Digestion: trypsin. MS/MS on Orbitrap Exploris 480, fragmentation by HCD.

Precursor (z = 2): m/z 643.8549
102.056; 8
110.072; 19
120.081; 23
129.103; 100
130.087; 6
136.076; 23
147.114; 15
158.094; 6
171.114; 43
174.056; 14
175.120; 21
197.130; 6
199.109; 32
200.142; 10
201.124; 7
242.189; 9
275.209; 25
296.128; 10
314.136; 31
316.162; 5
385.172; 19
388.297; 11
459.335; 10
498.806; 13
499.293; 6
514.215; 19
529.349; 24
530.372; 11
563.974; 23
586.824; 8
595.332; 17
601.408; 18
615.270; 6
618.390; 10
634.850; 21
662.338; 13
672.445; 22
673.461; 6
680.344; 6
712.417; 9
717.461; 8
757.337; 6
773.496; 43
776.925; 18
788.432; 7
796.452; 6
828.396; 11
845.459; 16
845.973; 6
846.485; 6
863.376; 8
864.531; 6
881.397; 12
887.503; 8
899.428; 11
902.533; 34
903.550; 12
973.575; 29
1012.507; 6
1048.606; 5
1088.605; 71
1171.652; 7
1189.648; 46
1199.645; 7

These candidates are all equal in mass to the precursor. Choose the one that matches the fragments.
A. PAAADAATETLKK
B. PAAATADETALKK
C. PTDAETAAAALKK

The answer is C, PTDAETAAAALKK. Matching the b and y ions to the spectrum gives 8 for A, 8 for B and 21 for C.

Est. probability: 99%
Fragment ions: 102.056 imm E, 129.103 y1-H2O, 130.087 y1-NH3, 147.114 y1, 171.114 a2, 199.109 b2, 242.189 LK internal, 275.209 y2, 296.128 b3-H2O, 314.136 b3, 385.172 b4, 388.297 y3, 459.335 y4, 514.215 b5, 530.372 y5, 586.824 y12-NH3^2+, 595.332 y12^2+, 601.408 y6, 615.270 b6, 634.850 parent-H2O^2+, 672.445 y7, 757.337 b8, 773.496 y8, 828.396 b9, 881.397 b10-H2O, 899.428 b10, 902.533 y9, 973.575 y10, 1012.507 b11, 1088.605 y11, 1171.652 y12-H2O, 1189.648 y12